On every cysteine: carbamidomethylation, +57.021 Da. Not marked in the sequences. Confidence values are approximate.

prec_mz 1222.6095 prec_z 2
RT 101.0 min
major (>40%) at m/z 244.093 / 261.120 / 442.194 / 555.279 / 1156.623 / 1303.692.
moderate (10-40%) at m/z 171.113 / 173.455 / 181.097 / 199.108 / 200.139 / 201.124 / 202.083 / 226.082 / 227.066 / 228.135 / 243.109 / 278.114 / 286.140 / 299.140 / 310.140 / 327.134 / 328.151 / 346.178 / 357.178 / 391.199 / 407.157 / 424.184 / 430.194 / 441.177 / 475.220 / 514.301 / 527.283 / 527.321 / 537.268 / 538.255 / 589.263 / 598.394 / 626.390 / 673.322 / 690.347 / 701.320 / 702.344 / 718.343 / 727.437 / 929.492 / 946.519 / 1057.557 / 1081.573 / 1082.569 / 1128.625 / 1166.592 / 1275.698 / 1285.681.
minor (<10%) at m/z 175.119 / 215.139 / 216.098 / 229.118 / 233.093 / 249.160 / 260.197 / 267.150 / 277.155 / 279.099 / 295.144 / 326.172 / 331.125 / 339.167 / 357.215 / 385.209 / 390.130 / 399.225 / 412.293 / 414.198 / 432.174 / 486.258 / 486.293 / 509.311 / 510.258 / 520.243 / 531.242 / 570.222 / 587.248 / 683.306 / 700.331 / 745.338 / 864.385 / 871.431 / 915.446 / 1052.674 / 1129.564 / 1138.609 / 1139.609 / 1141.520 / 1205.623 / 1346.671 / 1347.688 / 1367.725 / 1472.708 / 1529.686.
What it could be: {"KLGIDVTSDQVFPTENLYYNQ": "99%"}
Chemical formula: C110H166N26O37; Bonds covered: 12 of 20; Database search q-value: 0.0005; Protein's organism: Fusobacterium nucleatum; Measured neutral mass: 2443.204 Da; Order taken from the database: K1-I4, S8-D9, P13-N16, N20-Q21
Peak identities: 1303.692 b12, 442.194 internal PTEN, 261.120 y2, 244.093 y2-NH3, 555.279 internal PTENL, 1156.623 b11, 424.184 y3, 1057.557 b10, 929.492 b9, 718.343 internal PTENLY, 391.199 internal NLY, 626.390 b6, 407.157 y3-NH3, 310.140 internal PTE-H2O, 328.151 internal PTE, 527.321 b5, 1275.698 a12, 727.437 b7, 286.140 internal GID, 1285.681 b12-H2O, 430.194 internal SDQV, 357.178 internal ENL, 243.109 y2-H2O, 441.177 internal YYN, 598.394 a6, 1128.625 a11, 475.220 internal FPTE, 346.178 internal FPT, 1139.609 b11-H2O 13C, 1141.520 y9, 331.125 internal SDQ, 385.209 internal GIDV, 412.293 b4, 432.174 internal TSDQ, 700.331 y5, 683.306 y5-NH3, 1138.609 b11-H2O, 399.225 internal LGID, 509.311 b5-H2O, 570.222 y4-NH3, 520.243 internal ENLY, 587.248 y4, 339.167 internal ENL-H2O

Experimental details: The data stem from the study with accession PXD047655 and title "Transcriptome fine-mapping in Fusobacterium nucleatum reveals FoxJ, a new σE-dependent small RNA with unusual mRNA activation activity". In terms of species, the sample is from Fusobacterium nucleatum subsp. nucleatum ATCC 23726. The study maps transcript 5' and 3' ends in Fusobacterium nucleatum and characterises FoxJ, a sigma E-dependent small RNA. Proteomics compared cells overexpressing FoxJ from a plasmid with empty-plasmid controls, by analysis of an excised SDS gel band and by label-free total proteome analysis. The sample: strain: ATCC 23726; material: cells; genome: NZ_CP028109.1. Enzyme: trypsin. Recorded with HCD fragmentation (instrument: Orbitrap Fusion).